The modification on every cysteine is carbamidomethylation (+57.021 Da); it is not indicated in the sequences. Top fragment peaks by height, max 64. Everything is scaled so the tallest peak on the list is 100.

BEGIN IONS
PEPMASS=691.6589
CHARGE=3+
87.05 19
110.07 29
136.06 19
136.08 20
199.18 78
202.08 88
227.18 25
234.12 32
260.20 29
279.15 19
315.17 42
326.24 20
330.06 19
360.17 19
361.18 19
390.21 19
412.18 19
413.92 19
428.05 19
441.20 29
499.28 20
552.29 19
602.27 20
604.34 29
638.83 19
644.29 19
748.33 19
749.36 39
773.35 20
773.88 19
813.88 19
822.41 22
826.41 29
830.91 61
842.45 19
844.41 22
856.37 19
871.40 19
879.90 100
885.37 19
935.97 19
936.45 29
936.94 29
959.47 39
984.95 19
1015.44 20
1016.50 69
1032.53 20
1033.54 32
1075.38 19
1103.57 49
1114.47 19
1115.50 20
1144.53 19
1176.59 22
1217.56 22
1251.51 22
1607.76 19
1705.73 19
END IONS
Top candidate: NSLNFVFHGGSGS[Phospho]TAQEIK
Confidence in the match: outside chance
Also possible: NSLNFVFHGGS[Phospho]GSTAQEIK - outside chance; NSLNFVFHGGSGST[Phospho]AQEIK - outside chance
Localization is not certain.
Observed mass: 2071.955 Da
Identified fragments (best match): 879.90 -> y16(2+), 202.08 -> b2, 1016.50 -> b9, 830.91 -> y16-H3PO4(2+), 315.17 -> b3, 959.47 -> b8, 260.20 -> y2, 936.45 -> y17(2+), 110.07 -> immonium H, 822.41 -> b7, 1217.56 -> b12, 1251.51 -> y12, 499.28 -> y4-H2O, 87.05 -> a1, 361.18 -> internal NFV, 412.18 -> b4-NH3, 773.88 -> y15-H3PO4(2+), 813.88 -> y15-H2O(2+), 856.37 -> y7, 871.40 -> y16-NH3(2+), 1114.47 -> y11

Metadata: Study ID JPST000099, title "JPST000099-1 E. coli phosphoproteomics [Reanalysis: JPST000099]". Species of origin: Escherichia coli. Experimental condition: extract: phosphopeptide enrichment. Proteins were proteolysed with trypsin. Acquired on TripleTOF 5600.